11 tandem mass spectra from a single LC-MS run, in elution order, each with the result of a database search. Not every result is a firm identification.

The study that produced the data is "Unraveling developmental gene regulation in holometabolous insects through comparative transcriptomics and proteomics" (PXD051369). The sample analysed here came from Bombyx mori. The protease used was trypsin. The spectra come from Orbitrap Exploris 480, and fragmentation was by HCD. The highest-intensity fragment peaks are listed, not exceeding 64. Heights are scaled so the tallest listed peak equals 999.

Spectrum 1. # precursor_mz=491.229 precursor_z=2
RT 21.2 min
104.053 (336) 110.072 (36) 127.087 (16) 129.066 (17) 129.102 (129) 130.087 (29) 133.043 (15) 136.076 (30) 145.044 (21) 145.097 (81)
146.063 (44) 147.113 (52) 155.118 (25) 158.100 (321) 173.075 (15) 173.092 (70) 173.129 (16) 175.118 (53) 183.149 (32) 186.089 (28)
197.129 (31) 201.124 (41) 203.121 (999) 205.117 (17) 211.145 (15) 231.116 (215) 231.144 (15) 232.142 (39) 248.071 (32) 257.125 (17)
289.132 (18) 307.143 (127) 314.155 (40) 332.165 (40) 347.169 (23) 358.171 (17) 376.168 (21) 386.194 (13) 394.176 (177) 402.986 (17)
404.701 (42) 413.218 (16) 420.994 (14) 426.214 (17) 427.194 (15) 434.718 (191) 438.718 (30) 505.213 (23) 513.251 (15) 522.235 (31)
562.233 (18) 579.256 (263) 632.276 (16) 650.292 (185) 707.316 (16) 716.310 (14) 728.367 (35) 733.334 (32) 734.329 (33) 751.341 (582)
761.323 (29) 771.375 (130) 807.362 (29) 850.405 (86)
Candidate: MVTAGQSC[+57.0215]K
Estimated confidence: confident
Peak identities:
ion	m/z
immonium M	104.053
AG internal	129.066
y1-H2O	129.102
y1-NH3	130.087
immonium C(cam)	133.043
TA-CO internal	145.097
y1	147.113
TA internal	173.092
VT-CO internal	173.129
GQ internal	186.089
VT internal	201.124
a2	203.121
b2	231.116
SC[+57.0215] internal	248.071
AGQ internal	257.125
y2-H2O	289.132
y2	307.143
b3-H2O	314.155
b3	332.165
TAGQ internal	358.171
y3-H2O	376.168
y3	394.176
y4-NH3	505.213
y4	522.235
y5-NH3	562.233
y5	579.256
y6-H2O	632.276
y6	650.292
y7-H2O	733.334
y7	751.341
y8	850.405

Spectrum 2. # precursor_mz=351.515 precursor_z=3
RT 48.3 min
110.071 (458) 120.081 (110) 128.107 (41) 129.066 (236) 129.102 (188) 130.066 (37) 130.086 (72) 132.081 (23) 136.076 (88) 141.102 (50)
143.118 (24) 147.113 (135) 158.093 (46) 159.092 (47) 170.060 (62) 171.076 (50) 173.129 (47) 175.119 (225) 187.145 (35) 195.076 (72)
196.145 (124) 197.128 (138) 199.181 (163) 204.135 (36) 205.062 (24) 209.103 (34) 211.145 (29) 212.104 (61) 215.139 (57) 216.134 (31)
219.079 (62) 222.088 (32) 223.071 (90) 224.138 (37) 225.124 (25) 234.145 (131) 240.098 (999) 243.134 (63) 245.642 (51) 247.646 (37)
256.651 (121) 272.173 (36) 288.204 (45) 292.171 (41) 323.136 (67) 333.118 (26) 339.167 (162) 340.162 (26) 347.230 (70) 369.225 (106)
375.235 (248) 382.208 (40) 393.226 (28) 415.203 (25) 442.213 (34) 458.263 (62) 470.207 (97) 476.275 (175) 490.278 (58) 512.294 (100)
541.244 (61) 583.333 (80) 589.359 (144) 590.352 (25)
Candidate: QLD[-18.0106]MAHSLR
Estimated confidence: fairly confident
Peak identities:
ion	m/z
immonium H	110.071
y1-NH3	158.093
y1	175.119
b2-H2O	224.138
b2-NH3	225.124
y4-H2O(2+)	247.646
y4(2+)	256.651
y2	288.204
y5(2+)	292.171
b3	339.167
y3	375.235
a4	442.213
b4	470.207
y4	512.294
b5	541.244
y5	583.333

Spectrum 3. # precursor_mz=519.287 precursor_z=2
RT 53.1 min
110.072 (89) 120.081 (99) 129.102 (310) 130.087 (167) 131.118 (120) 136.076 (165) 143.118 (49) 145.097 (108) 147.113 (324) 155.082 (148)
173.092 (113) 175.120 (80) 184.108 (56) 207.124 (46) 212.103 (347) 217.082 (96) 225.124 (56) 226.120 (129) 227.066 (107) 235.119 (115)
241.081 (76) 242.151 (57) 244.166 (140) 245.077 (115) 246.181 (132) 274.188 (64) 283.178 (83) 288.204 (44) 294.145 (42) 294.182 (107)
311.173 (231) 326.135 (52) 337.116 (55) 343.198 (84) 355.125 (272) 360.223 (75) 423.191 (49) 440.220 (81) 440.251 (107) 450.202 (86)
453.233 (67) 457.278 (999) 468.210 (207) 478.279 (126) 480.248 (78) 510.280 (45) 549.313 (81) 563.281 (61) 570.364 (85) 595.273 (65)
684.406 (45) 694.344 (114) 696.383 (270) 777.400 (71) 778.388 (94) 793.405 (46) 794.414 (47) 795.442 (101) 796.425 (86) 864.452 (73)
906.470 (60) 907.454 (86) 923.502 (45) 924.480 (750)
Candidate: LQ[-17.0265]ENLPNVK
Estimated confidence: tentative
Other possibilities: LQEN[-17.0265]LPNVK [doubtful]
Peak identities under the best match:
ion	m/z
y1-H2O	129.102
y1-NH3	130.087
y1	147.113
PN-CO internal	184.108
PN internal	212.103
b2	225.124
Q[-17.0265]E internal	241.081
y2	246.181
PNV internal	311.173
Q[-17.0265]EN-H2O internal	337.116
y3-NH3	343.198
Q[-17.0265]EN internal	355.125
y3	360.223
y4-NH3	440.251
b4-H2O	450.202
y4	457.278
b4	468.210
parent-H2O(2+)	510.280
b5-H2O	563.281
y5	570.364
y6	684.406
y7-H2O	795.442
y7-NH3	796.425
y8-H2O	906.470
y8-NH3	907.454
y8	924.480

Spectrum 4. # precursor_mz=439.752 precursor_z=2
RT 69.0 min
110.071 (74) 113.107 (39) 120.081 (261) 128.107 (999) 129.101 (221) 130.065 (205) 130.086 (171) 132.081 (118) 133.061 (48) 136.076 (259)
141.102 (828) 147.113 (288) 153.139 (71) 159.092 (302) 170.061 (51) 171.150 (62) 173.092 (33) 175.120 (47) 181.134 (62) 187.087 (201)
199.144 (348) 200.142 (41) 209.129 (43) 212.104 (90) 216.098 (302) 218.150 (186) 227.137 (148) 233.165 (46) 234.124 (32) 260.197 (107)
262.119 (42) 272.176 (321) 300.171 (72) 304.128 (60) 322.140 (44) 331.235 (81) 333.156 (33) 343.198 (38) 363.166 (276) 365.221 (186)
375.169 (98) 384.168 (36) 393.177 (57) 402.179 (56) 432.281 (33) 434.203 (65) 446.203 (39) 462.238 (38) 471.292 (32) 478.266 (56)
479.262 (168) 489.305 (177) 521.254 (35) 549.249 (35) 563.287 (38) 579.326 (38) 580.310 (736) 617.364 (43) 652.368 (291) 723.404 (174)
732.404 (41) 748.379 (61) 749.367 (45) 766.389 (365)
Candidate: [+42.0106]-LAYGTALK
Estimated confidence: fairly confident
Peak identities:
ion	m/z
a1	128.107
y1-H2O	129.101
y1-NH3	130.086
immonium Y	136.076
y1	147.113
a2	199.144
b2-H2O	209.129
b2	227.137
y2	260.197
YGT-H2O internal	304.128
YGT internal	322.140
y3	331.235
GTAL internal	343.198
AYGT internal	393.177
y4	432.281
y5-H2O	471.292
y5	489.305
y6	652.368
y7	723.404

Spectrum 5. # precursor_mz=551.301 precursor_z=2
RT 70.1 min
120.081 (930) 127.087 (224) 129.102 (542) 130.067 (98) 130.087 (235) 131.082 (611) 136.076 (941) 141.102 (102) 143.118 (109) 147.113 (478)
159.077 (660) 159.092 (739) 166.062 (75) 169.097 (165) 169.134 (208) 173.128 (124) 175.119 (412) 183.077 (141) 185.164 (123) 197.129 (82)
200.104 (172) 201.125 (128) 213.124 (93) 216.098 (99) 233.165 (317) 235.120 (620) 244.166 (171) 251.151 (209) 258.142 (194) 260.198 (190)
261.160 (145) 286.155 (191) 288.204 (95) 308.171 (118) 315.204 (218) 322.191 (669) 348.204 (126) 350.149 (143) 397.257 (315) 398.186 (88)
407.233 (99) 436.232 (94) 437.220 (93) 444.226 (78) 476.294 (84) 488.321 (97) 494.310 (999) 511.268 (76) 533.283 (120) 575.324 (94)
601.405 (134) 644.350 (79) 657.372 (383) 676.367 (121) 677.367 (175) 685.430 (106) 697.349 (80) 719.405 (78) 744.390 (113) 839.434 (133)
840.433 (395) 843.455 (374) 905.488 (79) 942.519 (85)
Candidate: SAVWYPHLK as its M+1 isotope
Estimated confidence: confident
Peak identities:
ion	m/z
y1-H2O	129.102
y1-NH3	130.087
a2	131.082
immonium Y	136.076
y1	147.113
b2	159.077
immonium W	159.092
PH internal	235.120
HL internal	251.151
b3	258.142
y2	260.198
VW internal	286.155
PHL internal	348.204
WY internal	350.149
y3	397.257
YPH internal	398.186
b4	444.226
y4	494.310
YPHL internal	511.268
y5	657.372
y6	843.455
y7	942.519

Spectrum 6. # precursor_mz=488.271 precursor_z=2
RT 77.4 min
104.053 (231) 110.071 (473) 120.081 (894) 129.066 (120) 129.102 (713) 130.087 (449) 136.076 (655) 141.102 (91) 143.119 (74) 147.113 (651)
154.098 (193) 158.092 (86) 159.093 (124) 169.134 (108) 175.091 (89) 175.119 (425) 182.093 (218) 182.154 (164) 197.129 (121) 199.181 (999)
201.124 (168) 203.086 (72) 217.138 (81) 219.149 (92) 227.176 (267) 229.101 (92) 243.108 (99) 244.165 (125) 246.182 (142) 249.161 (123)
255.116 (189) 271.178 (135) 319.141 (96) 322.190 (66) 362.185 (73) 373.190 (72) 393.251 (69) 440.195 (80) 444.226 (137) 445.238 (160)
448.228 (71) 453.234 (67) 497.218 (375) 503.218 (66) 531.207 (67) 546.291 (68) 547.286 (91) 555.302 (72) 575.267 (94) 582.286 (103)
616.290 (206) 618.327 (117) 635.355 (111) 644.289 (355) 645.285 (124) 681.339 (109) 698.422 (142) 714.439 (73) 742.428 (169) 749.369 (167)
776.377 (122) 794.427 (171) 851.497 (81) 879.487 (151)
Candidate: LIMAGN[-17.0265]FVK
Estimated confidence: leaning
Peak identities:
ion	m/z
immonium M	104.053
immonium F	120.081
y1-H2O	129.102
y1-NH3	130.087
y1	147.113
a2	199.181
b2	227.176
y2	246.182
IMAG internal	373.190
y3	393.251
y5	547.286
y6	618.327
y7	749.369

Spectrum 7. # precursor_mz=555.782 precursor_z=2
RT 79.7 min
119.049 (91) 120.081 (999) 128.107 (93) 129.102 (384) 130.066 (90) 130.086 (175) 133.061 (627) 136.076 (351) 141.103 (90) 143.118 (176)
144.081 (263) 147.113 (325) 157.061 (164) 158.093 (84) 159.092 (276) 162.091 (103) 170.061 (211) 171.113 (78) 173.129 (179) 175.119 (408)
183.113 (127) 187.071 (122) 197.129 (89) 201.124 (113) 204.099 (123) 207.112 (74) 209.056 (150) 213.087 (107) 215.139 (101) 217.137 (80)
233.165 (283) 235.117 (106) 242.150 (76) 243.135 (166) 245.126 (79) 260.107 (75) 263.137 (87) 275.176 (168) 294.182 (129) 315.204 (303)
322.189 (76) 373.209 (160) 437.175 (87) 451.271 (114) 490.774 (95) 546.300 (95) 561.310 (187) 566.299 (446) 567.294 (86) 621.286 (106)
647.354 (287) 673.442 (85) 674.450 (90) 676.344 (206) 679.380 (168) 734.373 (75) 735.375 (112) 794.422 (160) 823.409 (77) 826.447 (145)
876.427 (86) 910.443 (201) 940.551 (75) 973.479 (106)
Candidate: VTSFN[+0.9840]SWIR
Estimated confidence: confident
Peak identities:
ion	m/z
immonium F	120.081
y1-NH3	158.093
immonium W	159.092
a2	173.129
y1	175.119
b2-H2O	183.113
b2	201.124
y4	561.310
y5	676.344
y6	823.409
y7	910.443

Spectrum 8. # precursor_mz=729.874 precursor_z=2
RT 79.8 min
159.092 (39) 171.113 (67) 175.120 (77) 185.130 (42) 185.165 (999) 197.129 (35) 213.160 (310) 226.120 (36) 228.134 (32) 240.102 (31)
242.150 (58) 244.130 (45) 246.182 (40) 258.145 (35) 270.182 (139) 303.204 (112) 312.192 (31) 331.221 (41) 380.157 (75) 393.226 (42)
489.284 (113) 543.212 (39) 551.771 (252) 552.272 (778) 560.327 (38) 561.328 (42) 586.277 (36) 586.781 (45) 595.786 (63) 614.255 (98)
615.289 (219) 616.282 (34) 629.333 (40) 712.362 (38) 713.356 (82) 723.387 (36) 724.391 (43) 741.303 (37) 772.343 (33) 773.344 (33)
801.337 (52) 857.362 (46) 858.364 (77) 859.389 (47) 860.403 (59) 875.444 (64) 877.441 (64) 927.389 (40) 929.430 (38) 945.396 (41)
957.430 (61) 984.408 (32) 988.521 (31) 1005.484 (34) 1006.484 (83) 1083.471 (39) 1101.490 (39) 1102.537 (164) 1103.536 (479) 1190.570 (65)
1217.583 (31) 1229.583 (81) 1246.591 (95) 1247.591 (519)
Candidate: VIGSPEH[+15.9949]YAWGVK
Estimated confidence: leaning
Peak identities:
ion	m/z
immonium W	159.092
IG internal	171.113
a2	185.165
b2	213.160
y2	246.182
IGS internal	258.145
b3	270.182
y3	303.204
PEH[+15.9949] internal	380.157
y4	489.284
y9(2+)	551.771
y10-H2O(2+)	586.277
y10-H2O(2+)+i	586.781
PEH[+15.9949]YA internal	614.255
y11-NH3(2+)	615.289
y6	723.387
y8	1005.484
y9	1102.537
y11	1246.591

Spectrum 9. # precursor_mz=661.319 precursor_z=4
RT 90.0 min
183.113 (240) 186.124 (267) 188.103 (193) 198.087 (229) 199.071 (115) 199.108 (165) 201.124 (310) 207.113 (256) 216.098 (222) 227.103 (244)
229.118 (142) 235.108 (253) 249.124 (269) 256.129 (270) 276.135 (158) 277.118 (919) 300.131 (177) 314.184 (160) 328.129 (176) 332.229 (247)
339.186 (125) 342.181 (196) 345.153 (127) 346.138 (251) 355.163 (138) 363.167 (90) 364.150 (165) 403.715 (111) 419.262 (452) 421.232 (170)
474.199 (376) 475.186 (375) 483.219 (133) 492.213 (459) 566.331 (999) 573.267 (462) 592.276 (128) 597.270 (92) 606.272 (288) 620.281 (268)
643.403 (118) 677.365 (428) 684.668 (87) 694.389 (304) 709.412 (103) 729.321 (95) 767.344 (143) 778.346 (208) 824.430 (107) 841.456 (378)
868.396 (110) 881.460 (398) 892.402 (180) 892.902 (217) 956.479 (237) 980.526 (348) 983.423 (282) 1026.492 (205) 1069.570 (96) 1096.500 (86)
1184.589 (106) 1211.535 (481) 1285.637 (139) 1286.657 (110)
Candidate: QSFEVPEQQHFTDLDFQFSK[+57.0215]K
Estimated confidence: leaning
Other possibilities: QSFEVPEQQHFTDLDFQFSKK[+57.0215] [doubtful]
Peak identities under the best match:
ion	m/z
a2	188.103
b2-H2O	198.087
b2-NH3	199.071
PE-CO internal	199.108
EV-CO internal	201.124
SF-CO internal	207.113
b2	216.098
PE internal	227.103
EV internal	229.118
SF internal	235.108
FT internal	249.124
FQ internal	276.135
FE internal	277.118
y2	332.229
y5-NH3(2+)	339.186
b3-H2O	345.153
b3-NH3	346.138
PEQ internal	355.163
b3	363.167
SFE internal	364.150
y3	419.262
y6(2+)	421.232
b4-H2O	474.199
b4-NH3	475.186
PEQQ internal	483.219
b4	492.213
y4	566.331
b5-H2O	573.267
b10-NH3(2+)	597.270
PEQQH internal	620.281
y5-NH3	677.365
y16(3+)	684.668
y5	694.389
PEQQHF internal	767.344
b13-H2O(2+)	778.346
y6-NH3	824.430
y6	841.456
b15-H2O(2+)	892.402
b15-NH3(2+)	892.902
y7	956.479
y16(2+)	1026.492
y8	1069.570
y9	1184.589
y10	1285.637

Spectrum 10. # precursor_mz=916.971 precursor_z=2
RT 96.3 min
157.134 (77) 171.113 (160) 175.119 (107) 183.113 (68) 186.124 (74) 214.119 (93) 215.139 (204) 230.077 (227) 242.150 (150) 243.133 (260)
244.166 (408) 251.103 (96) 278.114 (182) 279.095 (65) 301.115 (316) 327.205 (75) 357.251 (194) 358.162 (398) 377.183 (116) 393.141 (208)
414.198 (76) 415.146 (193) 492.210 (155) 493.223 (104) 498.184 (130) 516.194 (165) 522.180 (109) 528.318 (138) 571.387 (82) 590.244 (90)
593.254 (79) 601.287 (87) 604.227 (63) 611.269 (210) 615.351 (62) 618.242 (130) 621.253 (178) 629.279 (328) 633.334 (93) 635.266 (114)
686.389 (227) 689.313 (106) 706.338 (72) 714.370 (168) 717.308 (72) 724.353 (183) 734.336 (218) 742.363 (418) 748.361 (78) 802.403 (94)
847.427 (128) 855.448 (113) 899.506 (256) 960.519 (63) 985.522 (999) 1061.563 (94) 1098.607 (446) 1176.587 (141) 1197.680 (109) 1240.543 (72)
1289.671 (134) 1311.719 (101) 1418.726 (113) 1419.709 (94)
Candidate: IEDYNVLPSDDTILPK as its M+1 isotope
Estimated confidence: confident
Peak identities:
ion	m/z
a2	215.139
b2	243.133
y2	244.166
NVL internal	327.205
y3	357.251
b3	358.162
YNV internal	377.183
DYN internal	393.141
PSDD internal	415.146
DYNV internal	492.210
PSDDT internal	516.194
y5	571.387
b5-NH3	618.242
PSDDTI internal	629.279
b5	635.266
a6	706.338
b6-NH3	717.308
b6	734.336
b7	847.427
y9	985.522
y10	1098.607
y11	1197.680
y12	1311.719

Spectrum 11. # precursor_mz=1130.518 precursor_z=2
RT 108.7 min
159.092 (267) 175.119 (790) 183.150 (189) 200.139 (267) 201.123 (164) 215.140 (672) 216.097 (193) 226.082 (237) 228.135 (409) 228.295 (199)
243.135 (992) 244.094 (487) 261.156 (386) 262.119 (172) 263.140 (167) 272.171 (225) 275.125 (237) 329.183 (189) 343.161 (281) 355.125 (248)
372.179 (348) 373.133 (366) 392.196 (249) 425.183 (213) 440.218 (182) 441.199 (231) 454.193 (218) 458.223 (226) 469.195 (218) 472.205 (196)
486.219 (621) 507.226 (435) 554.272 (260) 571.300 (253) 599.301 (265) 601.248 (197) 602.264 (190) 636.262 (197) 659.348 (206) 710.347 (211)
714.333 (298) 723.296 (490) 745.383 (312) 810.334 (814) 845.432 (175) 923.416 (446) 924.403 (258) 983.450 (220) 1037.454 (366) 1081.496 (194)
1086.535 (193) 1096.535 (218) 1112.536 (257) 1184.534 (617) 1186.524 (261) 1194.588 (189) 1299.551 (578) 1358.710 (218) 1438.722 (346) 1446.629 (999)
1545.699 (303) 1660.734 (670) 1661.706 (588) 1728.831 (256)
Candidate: IEENIDVFDFNLSSEDMNK as its M+1 isotope
Estimated confidence: confident
Peak identities:
ion	m/z
NI-CO internal	200.139
LS internal	201.123
a2	215.140
EN-CO internal	216.097
EN-H2O internal	226.082
NI internal	228.135
b2	243.135
EN internal	244.094
y2	261.156
FN internal	262.119
NID internal	343.161
b3	372.179
y3	392.196
a4	458.223
b4-NH3	469.195
ENID internal	472.205
b4	486.219
y4	507.226
b5	599.301
y5	636.262
b6	714.333
y6	723.296
y7	810.334
y8	923.416
y9	1037.454
y10	1184.534
y11	1299.551
y12	1446.629
y13	1545.699
y14	1660.734